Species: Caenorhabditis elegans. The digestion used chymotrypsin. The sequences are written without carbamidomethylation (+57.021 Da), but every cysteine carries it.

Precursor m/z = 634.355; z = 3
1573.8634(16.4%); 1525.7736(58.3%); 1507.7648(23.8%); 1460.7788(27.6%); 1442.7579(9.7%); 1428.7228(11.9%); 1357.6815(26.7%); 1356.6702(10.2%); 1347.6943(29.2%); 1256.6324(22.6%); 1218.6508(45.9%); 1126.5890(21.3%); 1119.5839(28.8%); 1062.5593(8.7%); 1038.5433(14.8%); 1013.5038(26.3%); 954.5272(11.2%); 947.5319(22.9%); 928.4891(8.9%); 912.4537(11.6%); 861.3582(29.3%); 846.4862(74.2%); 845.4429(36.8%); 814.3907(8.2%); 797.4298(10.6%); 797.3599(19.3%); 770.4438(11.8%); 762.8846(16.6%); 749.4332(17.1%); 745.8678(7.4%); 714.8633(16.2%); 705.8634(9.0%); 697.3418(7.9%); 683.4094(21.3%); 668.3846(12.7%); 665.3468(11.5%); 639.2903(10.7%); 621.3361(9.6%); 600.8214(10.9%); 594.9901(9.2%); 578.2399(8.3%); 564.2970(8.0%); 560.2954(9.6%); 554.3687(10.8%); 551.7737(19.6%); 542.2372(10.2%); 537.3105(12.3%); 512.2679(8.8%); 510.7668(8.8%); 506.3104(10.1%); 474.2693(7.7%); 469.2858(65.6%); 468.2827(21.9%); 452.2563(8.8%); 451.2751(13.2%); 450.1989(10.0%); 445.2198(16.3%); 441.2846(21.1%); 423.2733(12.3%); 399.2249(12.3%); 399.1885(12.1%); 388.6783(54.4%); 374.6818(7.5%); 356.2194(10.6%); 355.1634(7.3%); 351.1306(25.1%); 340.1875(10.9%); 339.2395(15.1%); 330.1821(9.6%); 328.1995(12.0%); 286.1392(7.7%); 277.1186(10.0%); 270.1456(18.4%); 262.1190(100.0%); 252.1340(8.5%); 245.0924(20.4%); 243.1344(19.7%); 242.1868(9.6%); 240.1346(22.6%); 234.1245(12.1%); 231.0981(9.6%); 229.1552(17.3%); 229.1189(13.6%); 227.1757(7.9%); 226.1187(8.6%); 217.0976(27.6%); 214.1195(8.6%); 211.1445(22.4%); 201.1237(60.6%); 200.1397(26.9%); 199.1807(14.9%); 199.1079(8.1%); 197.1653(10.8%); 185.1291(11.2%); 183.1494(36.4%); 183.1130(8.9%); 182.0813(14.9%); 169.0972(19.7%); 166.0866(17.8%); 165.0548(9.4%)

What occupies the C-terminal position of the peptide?
Phenylalanine [F].

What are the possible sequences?
AGAKIIEVGDTPKDRALF, very strong

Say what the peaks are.
166.0866 y1, 506.3104 y4, 621.3361 y5, 749.4332 y6, 846.4862 y7, 947.5319 y8, 474.2693 y8 2+, 1062.5593 y9, 1119.5839 y10, 560.2954 y10 2+, 1218.6508 y11, 1347.6943 y12, 1460.7788 y13, 1573.8634 y14, 328.1995 b4, 441.2846 b5, 554.3687 b6, 683.4094 b7, 954.5272 b10, 600.8214 y11-H2O 2+, 665.3468 y12-H2O 2+, 1442.7579 y13-H2O, 423.2733 b5-H2O, 1038.5433 b11-NH3, 286.1392 internal EVG, 356.2194 internal IIE, 399.2249 internal IEVG

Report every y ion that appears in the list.
y1, y4, y5, y6, y7, y8, y9, y10, y11, y12, y13 and y14.